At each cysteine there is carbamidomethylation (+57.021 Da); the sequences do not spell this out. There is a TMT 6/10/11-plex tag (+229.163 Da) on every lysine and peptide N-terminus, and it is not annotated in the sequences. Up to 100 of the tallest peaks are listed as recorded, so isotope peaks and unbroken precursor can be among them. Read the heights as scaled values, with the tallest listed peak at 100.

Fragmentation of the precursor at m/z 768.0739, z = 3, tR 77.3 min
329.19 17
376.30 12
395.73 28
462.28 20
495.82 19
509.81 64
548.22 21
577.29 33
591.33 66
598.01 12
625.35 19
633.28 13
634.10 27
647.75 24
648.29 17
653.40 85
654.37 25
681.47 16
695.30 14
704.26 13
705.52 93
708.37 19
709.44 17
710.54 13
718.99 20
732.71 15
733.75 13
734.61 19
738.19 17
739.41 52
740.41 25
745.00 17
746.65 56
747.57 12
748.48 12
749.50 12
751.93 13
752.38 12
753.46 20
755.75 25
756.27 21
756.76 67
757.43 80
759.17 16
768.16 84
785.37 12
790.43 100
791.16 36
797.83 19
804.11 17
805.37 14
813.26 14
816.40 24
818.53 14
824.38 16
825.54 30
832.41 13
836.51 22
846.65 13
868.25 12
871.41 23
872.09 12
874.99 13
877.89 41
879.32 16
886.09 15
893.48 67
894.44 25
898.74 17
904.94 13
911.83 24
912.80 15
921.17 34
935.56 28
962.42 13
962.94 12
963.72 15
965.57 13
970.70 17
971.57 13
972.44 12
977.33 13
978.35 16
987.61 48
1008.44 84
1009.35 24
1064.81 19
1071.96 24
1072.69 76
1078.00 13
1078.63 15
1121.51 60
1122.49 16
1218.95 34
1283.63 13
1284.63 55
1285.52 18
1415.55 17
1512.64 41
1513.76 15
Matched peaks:
  462.28 y3 +TWR
  708.37 y5 +FV
  836.51 y6 +Q
  893.48 y7 +G
  1008.44 y8 +D
  1121.51 y9 +I
  1284.63 y10 +Y
  1415.55 y11 +M
  1512.64 y12 +P
  756.76 y12 2+
  825.54 y13 2+ +H
  987.61 y16 2+ +PVQ
  329.19 b1 +V
  653.40 b4 +PVQ
  790.43 b5 +H
  395.73 b5 2+
  509.81 b7 2+ +PM
  591.33 b8 2+ +Y
  647.75 b9 2+ +I
  705.52 b10 2+ +D
  797.83 b12 2+ +GQ
  871.41 b13 2+ +F
  921.17 b14 2+ +V
  625.35 a4
  654.37 b4 isotope
  894.44 y7 isotope
  1009.35 y8 isotope
  1122.49 y9 isotope
  1285.52 y10 isotope
  1513.76 y12 isotope
Top candidate: VPVQHPMYIDGQFVTWR, 0.99
Mods: only the fixed ones
Precursor mass error: +2.9 ppm
Observed mass: 2301.200 Da
Specificity: one end was not made by the enzyme
Order not shown by the fragments: P2-Q4, T15-R17

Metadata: Source organism: Escherichia coli. Experimental condition: strain: DH5-alpha; material: cell lysate digest; medium: LB broth. Digestion: trypsin. Mass spectrometer: Orbitrap Fusion. Fragmentation method: CID. Fragment m/z values are accurate only to about 0.5.